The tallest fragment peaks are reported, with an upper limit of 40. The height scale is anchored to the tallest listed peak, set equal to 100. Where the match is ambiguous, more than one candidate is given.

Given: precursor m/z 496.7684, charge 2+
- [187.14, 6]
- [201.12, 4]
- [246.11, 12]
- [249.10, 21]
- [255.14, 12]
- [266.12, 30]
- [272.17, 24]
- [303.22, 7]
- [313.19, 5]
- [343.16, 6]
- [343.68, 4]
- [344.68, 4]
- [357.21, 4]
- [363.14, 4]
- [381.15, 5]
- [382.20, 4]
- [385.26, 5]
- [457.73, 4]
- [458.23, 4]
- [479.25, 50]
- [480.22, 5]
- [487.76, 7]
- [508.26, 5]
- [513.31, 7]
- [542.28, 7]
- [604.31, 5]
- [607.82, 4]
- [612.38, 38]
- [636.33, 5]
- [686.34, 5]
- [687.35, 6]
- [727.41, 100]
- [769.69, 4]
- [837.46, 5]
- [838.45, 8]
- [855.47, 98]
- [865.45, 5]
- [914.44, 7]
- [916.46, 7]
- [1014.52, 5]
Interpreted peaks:
272.17	y2 +PR
385.26	y3 +L
513.31	y4 +Q
612.38	y5 +V
727.41	y6 +N(deam)
855.47	y7 +Q
266.12	b2 +HQ
381.15	b3 +N(deam)
480.22	b4 +V
255.14	y2-NH3
838.45	y7-NH3
249.10	b2-NH3
363.14	b3-H2O
487.76	parent-H2O++
343.16	internal QN(deam)V
Proposed peptide: HQN(deam)VQLPR
Chance of being right: 0.99
PTMs: deamidation on N3
Intensity explained: 68%
Protein: Polypyrimidine tract-binding protein 1 (PTBP1, P26599)
Order not fixed by the main ion series: P7-R8

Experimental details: Material from Homo sapiens was analysed. The sample: run type: fraction series; material: cell lysate tryptic digest; method: 2D SCX-RP UHPLC-MS/MS, long gradients; fraction: SCX 100 mM salt step. Proteins were digested with trypsin. Spectra were acquired by HCD fragmentation.